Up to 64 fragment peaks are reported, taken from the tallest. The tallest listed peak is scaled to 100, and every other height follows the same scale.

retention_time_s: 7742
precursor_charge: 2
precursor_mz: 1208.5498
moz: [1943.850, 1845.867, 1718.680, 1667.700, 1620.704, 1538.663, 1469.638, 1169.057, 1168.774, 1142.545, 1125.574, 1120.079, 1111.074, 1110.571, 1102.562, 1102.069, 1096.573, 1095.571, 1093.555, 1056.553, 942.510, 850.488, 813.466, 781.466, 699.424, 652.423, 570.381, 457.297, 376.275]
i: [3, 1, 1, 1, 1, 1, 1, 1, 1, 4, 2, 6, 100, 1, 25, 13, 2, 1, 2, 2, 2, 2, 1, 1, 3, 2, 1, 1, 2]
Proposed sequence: (+229.16)-NILENENS(+79.97)NMS(+79.97)EYIK(+229.16) (0.90)
Modified residues: a TMT 6/10/11-plex tag on the N-terminus, phosphorylation on S8, phosphorylation on S11 and a TMT 6/10/11-plex tag on K15; Calculated monoisotopic mass: 2415.0836 Da; Precursor error: +0.6 ppm; Cleavages seen: 9 of 14; Taxon: Plasmodium falciparum; Neutral mass: 2415.085 Da; Order not fixed by the main ion series: N1-I2, S8-S11, Y13-I14
Fragment matches: 699.424: b4+, 376.275: y1+, 1125.574: b8-H3PO4+, 942.510: b6+, 1056.553: b7+, 652.423: y3+, 850.488: y5-H3PO4+, 1096.573: y7-H3PO4+ 13C, 781.466: y4+, 570.381: b3+, 1095.571: y7-H3PO4+, 813.466: b5+, 457.297: b2+

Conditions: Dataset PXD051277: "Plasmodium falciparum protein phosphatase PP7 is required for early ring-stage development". The specimen is from Plasmodium falciparum 3D7. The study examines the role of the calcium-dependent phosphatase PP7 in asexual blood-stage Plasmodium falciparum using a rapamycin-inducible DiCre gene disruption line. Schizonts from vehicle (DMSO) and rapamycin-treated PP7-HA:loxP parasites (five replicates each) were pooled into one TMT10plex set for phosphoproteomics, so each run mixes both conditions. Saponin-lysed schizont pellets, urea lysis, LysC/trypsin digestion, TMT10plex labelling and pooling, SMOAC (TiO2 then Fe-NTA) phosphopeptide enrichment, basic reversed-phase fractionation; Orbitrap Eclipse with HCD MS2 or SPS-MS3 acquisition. Sample conditions: strain: 3D7 DiCre PP7-HA:loxP; material: schizonts (saponin-lysed parasite pellet); medium: RPMI 1640 with Albumax II in human erythrocytes; extract: SMOAC phosphopeptide enrichment, basic reversed-phase fractionation; tmt channels: vehicle (DMSO) vs rapamycin-induced PP7 disruption, 5 each; fraction: fraction 4. The digest was prepared with trypsin. The mass spectrometer used was Orbitrap Eclipse, with CID as the fragmentation method.